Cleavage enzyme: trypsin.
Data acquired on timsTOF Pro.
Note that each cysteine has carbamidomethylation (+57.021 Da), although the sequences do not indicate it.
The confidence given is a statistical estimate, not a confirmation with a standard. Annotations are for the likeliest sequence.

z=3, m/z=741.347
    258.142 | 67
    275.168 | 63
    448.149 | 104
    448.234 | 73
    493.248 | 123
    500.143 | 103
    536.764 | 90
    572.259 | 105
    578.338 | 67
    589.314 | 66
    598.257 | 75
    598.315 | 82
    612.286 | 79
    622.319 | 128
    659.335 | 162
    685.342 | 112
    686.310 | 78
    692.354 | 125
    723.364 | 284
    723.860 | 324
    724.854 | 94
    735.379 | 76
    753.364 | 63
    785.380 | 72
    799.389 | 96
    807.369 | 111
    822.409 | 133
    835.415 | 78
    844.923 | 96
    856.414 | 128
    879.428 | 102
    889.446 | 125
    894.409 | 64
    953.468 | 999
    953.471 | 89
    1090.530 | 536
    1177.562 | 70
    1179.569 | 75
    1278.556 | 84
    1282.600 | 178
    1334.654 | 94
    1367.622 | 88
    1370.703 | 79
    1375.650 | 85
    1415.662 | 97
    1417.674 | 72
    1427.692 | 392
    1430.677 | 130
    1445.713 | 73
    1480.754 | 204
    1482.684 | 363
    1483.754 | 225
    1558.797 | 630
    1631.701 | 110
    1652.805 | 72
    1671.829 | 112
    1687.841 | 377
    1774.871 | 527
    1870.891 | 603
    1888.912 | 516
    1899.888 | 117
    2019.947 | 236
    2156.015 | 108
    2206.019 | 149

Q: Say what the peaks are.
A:
- y2, 275.168
- y5, 622.319
- y7, 856.414
- y8, 953.471
- y9, 1090.530
- y11++, 659.335
- y12, 1445.713
- y12++, 723.364
- y13, 1558.797
- y14, 1687.841
- y15, 1774.871
- y16, 1888.912
- y17, 2019.947
- b4, 448.149
- y2-NH3, 258.142
- y9-H2O++, 536.764
- y12-H2O, 1427.692
- y14-H2O++, 835.415
- y15-NH3++, 879.428
- y16-H2O, 1870.891
- int(QNIH), 493.248
- y12++ isotope, 723.860

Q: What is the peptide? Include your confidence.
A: SDMNSEIQNIHPYAEAFQK - almost certain

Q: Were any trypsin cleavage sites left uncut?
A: None present.